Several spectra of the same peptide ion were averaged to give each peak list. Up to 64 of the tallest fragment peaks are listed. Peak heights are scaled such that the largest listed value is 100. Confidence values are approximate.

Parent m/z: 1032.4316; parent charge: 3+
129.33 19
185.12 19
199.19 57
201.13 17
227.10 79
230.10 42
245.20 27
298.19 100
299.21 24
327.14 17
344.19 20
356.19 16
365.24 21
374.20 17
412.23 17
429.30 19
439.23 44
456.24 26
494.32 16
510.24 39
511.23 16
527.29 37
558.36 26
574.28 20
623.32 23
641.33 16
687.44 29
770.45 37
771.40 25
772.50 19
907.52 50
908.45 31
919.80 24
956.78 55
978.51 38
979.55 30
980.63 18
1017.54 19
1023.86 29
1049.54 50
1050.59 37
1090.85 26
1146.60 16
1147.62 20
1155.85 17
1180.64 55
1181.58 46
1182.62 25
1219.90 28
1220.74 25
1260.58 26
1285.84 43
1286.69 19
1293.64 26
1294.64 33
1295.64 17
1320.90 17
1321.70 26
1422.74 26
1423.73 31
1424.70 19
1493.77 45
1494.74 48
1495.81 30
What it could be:
1. DNPEAMEEDEVDDIAEIMAAHFEESMK (prob. 0.99)
Elemental formula: C128H195N31O52S3; Explained intensity: 46%; Cleavages seen: 17 of 26
Peak assignments: 230.10: b(2) | 327.14: b(3) | 365.24: y(3) | 439.23: b(4)-NH3 | 456.24: b(4) | 494.32: y(4) | 510.24: b(5)-NH3 | 511.23: b(5)-NH3+i | 527.29: b(5) | 623.32: y(5) | 641.33: b(6)-NH3 | 770.45: y(6) | 907.52: y(7) | 908.45: y(7)+i | 978.51: y(8) | 979.55: y(8)+i | 1049.54: y(9) | 1050.59: y(9)+i | 1090.85: y(19)²⁺ | 1180.64: y(10) | 1181.58: y(10)+i | 1219.90: y(21)²⁺ | 1293.64: y(11) | 1320.90: y(23)²⁺ | 1422.74: y(12) | 1493.77: y(13) | 1494.74: y(13)+i

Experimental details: The biological source of the sample is Zea mays. Fragmentation = HCD. Fragments were measured at unit resolution, so match them within 0.5 m/z.